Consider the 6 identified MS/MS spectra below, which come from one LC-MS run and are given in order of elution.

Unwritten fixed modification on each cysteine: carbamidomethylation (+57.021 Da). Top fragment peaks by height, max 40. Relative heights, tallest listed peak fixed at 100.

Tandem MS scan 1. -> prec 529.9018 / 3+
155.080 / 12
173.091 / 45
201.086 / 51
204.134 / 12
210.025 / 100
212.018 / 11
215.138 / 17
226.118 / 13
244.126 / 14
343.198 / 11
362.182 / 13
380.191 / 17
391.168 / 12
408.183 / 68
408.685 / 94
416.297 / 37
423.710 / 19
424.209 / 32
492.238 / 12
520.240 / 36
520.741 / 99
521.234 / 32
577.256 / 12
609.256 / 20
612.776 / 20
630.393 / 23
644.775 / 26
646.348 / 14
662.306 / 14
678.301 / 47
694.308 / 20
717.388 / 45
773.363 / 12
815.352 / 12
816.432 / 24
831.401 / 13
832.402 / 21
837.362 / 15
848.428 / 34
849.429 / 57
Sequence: AEVAAGDHPTDTEM[+15.9949]K
Certainty: good, 90%
Runners-up: none
Explained intensity: 20%; Observed mass: 1586.684 Da
Fragment annotation: a2 = 173.09, b2 = 201.09, y11-CH4SO++ = 577.26, y11++ = 609.26, y12-CH4SO++ = 612.78, y12++ = 644.78, y13-CH4SO++ = 662.31, y13++ = 694.31, y7-CH4SO = 773.36, y7 = 837.36

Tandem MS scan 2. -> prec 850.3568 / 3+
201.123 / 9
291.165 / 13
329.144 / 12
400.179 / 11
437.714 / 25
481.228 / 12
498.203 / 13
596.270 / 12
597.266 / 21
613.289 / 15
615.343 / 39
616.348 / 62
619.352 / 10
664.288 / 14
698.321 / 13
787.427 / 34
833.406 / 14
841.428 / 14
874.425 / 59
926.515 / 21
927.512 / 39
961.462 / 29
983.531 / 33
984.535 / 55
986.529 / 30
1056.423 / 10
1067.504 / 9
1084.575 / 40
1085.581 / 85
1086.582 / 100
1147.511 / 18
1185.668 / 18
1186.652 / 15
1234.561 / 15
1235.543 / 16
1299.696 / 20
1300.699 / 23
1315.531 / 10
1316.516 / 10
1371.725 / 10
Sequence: TVSDTHENGDMGASGESPLDDSTAR
Certainty: good, 90%
Runners-up: none
Explained intensity: 20%; Observed mass: 2548.049 Da
Fragment annotation: b2 = 201.12, y8++ = 437.71, y9++ = 481.23, y6 = 664.29, y8 = 874.43, y9 = 961.46, b10 = 1056.42, y11 = 1147.51, y12 = 1234.56, b13 = 1315.53

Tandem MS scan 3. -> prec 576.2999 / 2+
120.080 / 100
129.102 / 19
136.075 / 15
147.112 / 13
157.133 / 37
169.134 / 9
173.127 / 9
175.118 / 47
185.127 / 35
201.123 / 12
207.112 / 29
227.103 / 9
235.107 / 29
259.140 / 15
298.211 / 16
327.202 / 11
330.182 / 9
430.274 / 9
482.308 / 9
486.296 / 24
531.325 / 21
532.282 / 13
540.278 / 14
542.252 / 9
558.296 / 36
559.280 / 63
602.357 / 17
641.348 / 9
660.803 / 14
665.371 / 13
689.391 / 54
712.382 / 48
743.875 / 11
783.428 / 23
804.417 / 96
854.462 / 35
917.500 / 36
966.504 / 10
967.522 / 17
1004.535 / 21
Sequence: FSIDSATGVVR
Certainty: good, 90%
Runners-up: none
Explained intensity: 48%; Observed mass: 1150.585 Da
Fragment annotation: imm F = 120.08, int. SI-CO = 173.13, y1 = 175.12, int. SI = 201.12, a2 = 207.11, b2 = 235.11, b3-H2O = 330.18, y4 = 430.27, y5 = 531.33, y6 = 602.36, y7 = 689.39, y8 = 804.42, y9 = 917.50, y10 = 1004.54

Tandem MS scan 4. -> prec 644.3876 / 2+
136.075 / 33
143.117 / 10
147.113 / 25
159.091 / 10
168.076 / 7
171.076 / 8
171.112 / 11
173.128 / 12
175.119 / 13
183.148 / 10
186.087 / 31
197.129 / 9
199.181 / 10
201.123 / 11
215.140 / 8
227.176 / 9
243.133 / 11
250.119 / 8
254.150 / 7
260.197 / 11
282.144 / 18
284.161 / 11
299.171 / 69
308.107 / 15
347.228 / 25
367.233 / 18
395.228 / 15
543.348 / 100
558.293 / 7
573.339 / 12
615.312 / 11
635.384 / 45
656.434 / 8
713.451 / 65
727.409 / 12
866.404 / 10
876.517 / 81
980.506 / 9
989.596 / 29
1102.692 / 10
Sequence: QGLLYGIPVSLK
Certainty: firm, 99%
Runners-up: none
Explained intensity: 85%; Protein's organism: Cricetulus griseus; Observed mass: 1286.761 Da
Fragment annotation: imm Y = 136.08, int. GL-CO = 143.12, y1 = 147.11, b2-H2O = 168.08, int. GL = 171.11, int. SL-CO = 173.13, b2 = 186.09, int. PV = 197.13, int. LL-CO = 199.18, int. SL = 201.12, int. LL = 227.18, y2 = 260.20, b3-NH3 = 282.14, int. PVS = 284.16, b3 = 299.17, y3 = 347.23, int. GIPV = 367.23, b4-NH3 = 395.23, y5 = 543.35, b5-NH3 = 558.29, b6-NH3 = 615.31, precursor-H2O++ = 635.38, y6 = 656.43, y7 = 713.45, b7-H2O = 727.41, y8 = 876.52, y9 = 989.60, y10 = 1102.69

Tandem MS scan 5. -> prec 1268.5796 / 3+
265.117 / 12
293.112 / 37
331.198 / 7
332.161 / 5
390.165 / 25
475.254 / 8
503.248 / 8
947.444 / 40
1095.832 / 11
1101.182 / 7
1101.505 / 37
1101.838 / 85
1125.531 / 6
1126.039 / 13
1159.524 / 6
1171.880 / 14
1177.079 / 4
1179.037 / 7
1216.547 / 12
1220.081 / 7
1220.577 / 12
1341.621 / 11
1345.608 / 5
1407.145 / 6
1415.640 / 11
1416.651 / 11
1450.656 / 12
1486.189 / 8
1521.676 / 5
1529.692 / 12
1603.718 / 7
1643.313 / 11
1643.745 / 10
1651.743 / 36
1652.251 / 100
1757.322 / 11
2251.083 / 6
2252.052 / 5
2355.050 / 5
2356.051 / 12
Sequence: YEPIPFSASMNESTPTGITDHIAQGPDPNFEESPK
Certainty: good, 90%
Runners-up: none
Explained intensity: 31%; Protein's organism: Cricetulus griseus; Observed mass: 3802.717 Da
Fragment annotation: a2 = 265.12, b2 = 293.11, y3 = 331.20, int. PFS = 332.16, b3 = 390.17, a4 = 475.25, b4 = 503.25, y8 = 947.44, y21++ = 1125.53, y21++ isotope = 1126.04, y10 = 1159.52, y11 = 1216.55, y13 = 1415.64, y13 isotope = 1416.65

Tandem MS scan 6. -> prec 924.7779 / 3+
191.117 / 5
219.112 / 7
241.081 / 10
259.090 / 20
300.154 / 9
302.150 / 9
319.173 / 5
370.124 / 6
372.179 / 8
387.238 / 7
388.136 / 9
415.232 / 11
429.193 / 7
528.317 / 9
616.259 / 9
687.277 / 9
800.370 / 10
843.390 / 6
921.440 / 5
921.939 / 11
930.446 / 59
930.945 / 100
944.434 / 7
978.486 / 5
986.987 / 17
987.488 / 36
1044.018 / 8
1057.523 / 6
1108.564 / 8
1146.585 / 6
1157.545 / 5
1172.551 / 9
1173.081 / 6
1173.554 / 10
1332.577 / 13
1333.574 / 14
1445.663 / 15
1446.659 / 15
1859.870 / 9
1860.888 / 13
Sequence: GIEEEEILPGFILCDLTNLCHSGR
Certainty: firm, 99%
Runners-up: none
Explained intensity: 90%; Observed mass: 2771.312 Da
Fragment annotation: int. EE-H2O = 241.08, int. EE = 259.09, b3 = 300.15, y3-NH3 = 302.15, y3 = 319.17, int. EEE-H2O = 370.12, int. IEE = 372.18, int. EEE = 388.14, int. LPGF = 415.23, b4 = 429.19, int. PGFIL = 528.32, y5 = 616.26, b6 = 687.28, b7 = 800.37, y7 = 843.39, y16-H2O++ = 921.44, y16-NH3++ = 921.94, y16++ = 930.45, y16++ isotope = 930.95, y8 = 944.43, y17-NH3++ = 978.49, y17++ = 986.99, y17++ isotope = 987.49, y9 = 1057.52, y10 = 1172.55, y10 isotope = 1173.55, y11 = 1332.58, y11 isotope = 1333.57, y12 = 1445.66, y12 isotope = 1446.66, y16 = 1859.87, y16 isotope = 1860.89

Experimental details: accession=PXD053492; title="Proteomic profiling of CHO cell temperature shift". The sample was taken from Cricetulus griseus. Experimental condition: strain: CHO-K1 (monoclonal antibody producing); material: cells; medium: SFM-II; treatment: temperature shift to 31 °C. The protein sample was treated with trypsin for digestion. Instrument and fragmentation method: Orbitrap Eclipse, HCD.